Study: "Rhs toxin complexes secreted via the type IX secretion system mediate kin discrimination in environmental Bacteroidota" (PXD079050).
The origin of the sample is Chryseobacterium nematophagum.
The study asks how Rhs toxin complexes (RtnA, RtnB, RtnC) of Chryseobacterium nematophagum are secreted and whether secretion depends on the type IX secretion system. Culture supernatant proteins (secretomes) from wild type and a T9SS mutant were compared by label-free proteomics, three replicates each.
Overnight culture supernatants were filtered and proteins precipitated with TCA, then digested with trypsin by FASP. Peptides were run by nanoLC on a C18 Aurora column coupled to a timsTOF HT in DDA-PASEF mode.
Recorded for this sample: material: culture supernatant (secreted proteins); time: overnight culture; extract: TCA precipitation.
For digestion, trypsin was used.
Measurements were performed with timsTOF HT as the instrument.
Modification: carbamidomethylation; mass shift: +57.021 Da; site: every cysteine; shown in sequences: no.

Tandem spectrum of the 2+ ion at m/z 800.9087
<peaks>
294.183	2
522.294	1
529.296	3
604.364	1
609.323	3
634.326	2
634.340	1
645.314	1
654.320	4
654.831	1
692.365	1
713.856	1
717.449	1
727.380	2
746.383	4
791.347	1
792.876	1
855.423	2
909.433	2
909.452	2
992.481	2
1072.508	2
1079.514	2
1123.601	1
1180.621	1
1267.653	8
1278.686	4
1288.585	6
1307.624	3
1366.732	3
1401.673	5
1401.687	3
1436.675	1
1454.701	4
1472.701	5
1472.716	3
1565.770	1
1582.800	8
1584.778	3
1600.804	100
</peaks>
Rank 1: KALTDYYHSLDFK
Certainty: 0.99
Explained intensity: 76% | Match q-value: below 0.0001 | Observed mass: 1599.803 Da
What each peak is:
mz,ion
1600.80,p
1288.59,y10
1472.70,y12
1401.67,y11
1454.70,b12
654.32,b11^2+
746.38,y6
1307.62,b11
609.32,y5
529.30,b5
909.45,y7
1072.51,y8
294.18,y2
1079.51,b9
855.42,b7
992.48,b8
645.31,b11-H2O^2+
692.37,b6
1436.68,b12-H2O
522.29,y4